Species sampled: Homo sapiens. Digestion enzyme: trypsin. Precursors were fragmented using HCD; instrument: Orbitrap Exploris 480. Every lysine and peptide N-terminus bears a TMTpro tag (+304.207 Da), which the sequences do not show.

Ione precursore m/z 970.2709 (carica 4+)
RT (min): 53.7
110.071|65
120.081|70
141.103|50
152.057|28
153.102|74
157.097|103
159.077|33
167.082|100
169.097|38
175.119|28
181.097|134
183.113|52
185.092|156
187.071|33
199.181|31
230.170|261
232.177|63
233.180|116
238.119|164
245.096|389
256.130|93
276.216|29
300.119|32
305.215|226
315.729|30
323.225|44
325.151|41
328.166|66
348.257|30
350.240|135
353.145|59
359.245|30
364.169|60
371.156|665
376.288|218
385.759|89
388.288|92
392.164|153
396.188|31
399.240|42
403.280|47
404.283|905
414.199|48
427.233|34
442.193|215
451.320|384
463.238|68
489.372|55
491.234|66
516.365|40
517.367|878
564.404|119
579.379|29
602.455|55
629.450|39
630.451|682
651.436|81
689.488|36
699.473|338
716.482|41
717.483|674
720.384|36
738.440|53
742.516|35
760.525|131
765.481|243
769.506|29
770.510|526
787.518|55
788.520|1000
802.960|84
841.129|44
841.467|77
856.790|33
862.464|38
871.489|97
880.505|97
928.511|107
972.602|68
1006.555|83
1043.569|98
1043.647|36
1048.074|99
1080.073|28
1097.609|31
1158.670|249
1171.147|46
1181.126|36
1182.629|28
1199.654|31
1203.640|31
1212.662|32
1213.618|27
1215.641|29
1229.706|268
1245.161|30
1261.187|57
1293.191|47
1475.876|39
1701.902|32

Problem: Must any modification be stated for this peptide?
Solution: Modified: yes (oxidation on M12 and oxidation on M15).

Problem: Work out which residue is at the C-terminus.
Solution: Lysine (K)

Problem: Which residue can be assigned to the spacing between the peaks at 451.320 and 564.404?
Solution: The gap is 113.084, which matches leucine or isoleucine (L/I), residue mass 113.084.

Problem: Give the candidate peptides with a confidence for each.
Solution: VIISAPSADAPM(ox)FVM(ox)GVNHEKYDNSLK, confident, 99%

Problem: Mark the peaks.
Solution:
110.071 → Imm-H
120.081 → Imm-F
141.103 → internal-AP-CO
157.097 → internal-GV
159.077 → internal-SA
167.082 → internal-PS-H2O
169.097 → internal-AP
185.092 → internal-PS
187.071 → internal-AD
238.119 → internal-SAP-H2O
245.096 → internal-PM(ox)
256.130 → internal-SAP
305.215 → tag ion
371.156 → internal-PSAD
376.288 → a_1
392.164 → internal-PM(ox)F
404.283 → b_1
442.193 → internal-PSADA
451.320 → y_1
489.372 → a_2
491.234 → internal-PM(ox)FV
517.367 → b_2
564.404 → y_2
602.455 → a_3
630.451 → b_3
651.436 → y_3
689.488 → a_4
699.473 → b_4-H2O
717.483 → b_4
720.384 → y_13+++
738.440 → y_7++
760.525 → a_5
765.481 → y_4
770.510 → b_5-H2O
788.520 → b_5
802.960 → y_8++
871.489 → y_9++
880.505 → y_5
928.511 → y_10++
972.602 → b_7
1006.555 → y_12++
1043.569 → y_6
1043.647 → b_8
1048.074 → y_13-CH4SO++
1080.073 → y_13++
1158.670 → b_9
1229.706 → b_10
1475.876 → y_7